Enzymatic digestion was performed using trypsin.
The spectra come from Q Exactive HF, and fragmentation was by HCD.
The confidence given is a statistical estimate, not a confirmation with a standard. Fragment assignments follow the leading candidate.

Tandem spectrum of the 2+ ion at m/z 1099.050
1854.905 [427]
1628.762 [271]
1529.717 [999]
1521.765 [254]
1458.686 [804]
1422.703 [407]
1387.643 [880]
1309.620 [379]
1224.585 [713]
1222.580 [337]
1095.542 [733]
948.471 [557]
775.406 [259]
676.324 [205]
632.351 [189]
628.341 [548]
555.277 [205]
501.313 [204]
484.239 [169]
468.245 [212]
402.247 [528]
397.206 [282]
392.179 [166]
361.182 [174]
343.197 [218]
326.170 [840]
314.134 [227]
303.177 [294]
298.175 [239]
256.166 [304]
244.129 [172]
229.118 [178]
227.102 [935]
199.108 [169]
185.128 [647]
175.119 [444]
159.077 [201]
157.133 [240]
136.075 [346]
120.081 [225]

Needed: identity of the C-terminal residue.
It is arginine (R).

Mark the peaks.
175.119 is y1; 361.182 is y3; 628.341 is y6; 1222.580 is y12; 1309.620 is y13; 1521.765 is y15; 229.118 is b2; 392.179 is b3; 676.324 is b6; 775.406 is b7; 1422.703 is b14; 120.081 is imm. F; 136.075 is imm. Y

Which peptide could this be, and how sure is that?
DLYANVVLSGGTTMFPGIGER
Est. probability: 99%

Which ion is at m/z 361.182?
The peak at m/z 361.182 comes from y3, that is, the last 3 residues (GER), charge 1+.

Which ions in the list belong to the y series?
y1, y3, y6, y12, y13 and y15.